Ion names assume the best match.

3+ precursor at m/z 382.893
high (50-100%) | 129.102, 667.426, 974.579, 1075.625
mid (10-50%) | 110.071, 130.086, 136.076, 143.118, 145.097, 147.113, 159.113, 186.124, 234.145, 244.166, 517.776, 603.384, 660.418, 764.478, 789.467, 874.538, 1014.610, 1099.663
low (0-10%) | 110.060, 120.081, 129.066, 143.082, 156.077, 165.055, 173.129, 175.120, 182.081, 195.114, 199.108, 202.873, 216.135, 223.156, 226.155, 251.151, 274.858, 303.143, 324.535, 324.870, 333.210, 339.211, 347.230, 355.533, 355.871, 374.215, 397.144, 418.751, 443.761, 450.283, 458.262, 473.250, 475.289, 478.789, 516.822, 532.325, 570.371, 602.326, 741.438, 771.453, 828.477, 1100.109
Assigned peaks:
| m/z | ion |
|---|---|
| 129.102 | y1-18 |
| 130.086 | y1-17 |
| 145.097 | a2 |
| 147.113 | y1 |
| 216.135 | y2-18 |
| 234.145 | y2 |
| 347.230 | y3 |
| 458.262 | y4-17 |
| 473.250 | TGKW internal |
| 475.289 | y4 |
| 478.789 | y8-18^2 |
| 603.384 | y5 |
| 771.453 | y6-18 |
| 789.467 | y6 |
| 974.579 | y8 |
| 1075.625 | y9 |
Interpretation: ATGKWKQISK
Chance of being right: 0.99
Lower-ranked matches: none found
Modifications: none | Chemical formula: C52H87N15O14 | Calculated mass: 1145.6557 Da | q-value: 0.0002 | Species: Homo sapiens | Measured neutral mass: 1145.657 Da | Order taken from the database: G3-K4

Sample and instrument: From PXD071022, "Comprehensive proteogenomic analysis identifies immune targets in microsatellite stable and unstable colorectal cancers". The sample was prepared from Homo sapiens. Experimental condition: material: primary tumor tissue (colon); clinical group: colorectal adenocarcinoma; extract: HLA class I peptides (W6/32 immunoprecipitation). Was there a digestion step? No, the peptides were measured without protease treatment. Instrument of acquisition: Orbitrap Ascend.